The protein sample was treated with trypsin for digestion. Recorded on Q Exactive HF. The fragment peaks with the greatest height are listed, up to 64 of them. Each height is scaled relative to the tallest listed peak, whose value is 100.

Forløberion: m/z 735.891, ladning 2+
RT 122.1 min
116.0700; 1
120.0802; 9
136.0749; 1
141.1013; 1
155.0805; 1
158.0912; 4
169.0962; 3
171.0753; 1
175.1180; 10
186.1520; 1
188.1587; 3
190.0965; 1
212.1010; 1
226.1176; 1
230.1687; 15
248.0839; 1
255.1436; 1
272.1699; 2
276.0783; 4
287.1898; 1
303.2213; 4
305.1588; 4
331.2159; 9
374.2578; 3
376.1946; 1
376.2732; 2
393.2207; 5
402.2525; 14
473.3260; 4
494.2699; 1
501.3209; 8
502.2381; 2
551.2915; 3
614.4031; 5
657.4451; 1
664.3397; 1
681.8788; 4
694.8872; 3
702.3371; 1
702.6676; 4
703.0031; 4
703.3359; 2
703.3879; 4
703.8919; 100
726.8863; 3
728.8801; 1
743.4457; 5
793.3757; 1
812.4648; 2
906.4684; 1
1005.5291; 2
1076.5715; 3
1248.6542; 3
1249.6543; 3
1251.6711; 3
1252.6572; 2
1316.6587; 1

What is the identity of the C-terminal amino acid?
The residue is arginine (R).

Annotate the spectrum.
| m/z | ion |
|---|---|
| 120.08 | F immonium |
| 158.09 | y1-NH3 |
| 175.12 | y1 |
| 230.17 | tag ion |
| 303.22 | a1 |
| 305.16 | y2-NH3 |
| 331.22 | b1 |
| 374.26 | a2 |
| 376.19 | y3-NH3 |
| 393.22 | y3 |
| 402.25 | b2 |
| 473.33 | a3 |
| 494.27 | y4 |
| 501.32 | b3 |
| 614.40 | b4 |
| 664.34 | y6-CH4SO |
| 703.89 | prec-CH4SO²⁺ |
| 726.89 | prec-H2O²⁺ |
| 743.45 | b5 |
| 793.38 | y7-CH4SO |
| 812.46 | b6-H2O |
| 906.47 | y8-CH4SO |
| 1005.53 | y9-CH4SO |
| 1076.57 | y10-CH4SO |

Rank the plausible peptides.
- [+229.1629]-TAVLESM[+15.9949]TAFR	secure

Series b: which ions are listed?
b1, b2, b3, b4 and b5.